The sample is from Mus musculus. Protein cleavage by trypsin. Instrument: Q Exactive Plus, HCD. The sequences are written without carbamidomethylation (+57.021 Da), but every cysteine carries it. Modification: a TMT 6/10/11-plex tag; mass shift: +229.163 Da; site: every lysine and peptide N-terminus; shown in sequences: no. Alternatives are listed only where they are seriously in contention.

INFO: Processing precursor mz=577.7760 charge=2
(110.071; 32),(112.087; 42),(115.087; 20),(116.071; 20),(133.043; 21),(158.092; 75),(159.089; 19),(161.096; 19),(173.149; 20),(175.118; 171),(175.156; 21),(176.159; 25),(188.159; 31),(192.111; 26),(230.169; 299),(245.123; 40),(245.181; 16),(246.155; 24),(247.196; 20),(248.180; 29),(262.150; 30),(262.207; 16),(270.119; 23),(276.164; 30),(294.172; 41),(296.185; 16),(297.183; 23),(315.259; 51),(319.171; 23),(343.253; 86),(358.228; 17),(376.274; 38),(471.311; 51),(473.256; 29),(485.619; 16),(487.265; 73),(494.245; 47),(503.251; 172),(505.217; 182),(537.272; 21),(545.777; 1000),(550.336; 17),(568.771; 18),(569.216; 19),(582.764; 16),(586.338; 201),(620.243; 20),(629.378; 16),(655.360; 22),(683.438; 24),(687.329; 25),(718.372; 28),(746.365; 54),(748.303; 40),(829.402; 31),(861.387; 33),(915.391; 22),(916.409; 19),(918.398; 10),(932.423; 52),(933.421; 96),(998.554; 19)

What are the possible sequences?
LQDCM(ox)SR
Posterior probability: 0.99
Alternatives: none

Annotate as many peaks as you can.
112.087 R-NH3 immonium
133.043 C(cam) immonium
158.092 y1-NH3
175.118 y1
230.169 cleaved tag
245.123 y2-NH3
262.150 y2
315.259 a1
343.253 b1
471.311 b2
505.217 y4-CH4SO
545.777 prec-CH4SO++
568.771 prec-H2O++
569.216 y4
586.338 b3
620.243 y5-CH4SO
718.372 a4
746.365 b4
748.303 y6-CH4SO
829.402 b5-CH4SO

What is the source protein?
Exosome complex component RRP43 (Exosc8, Q9D753), residues 248 to 254.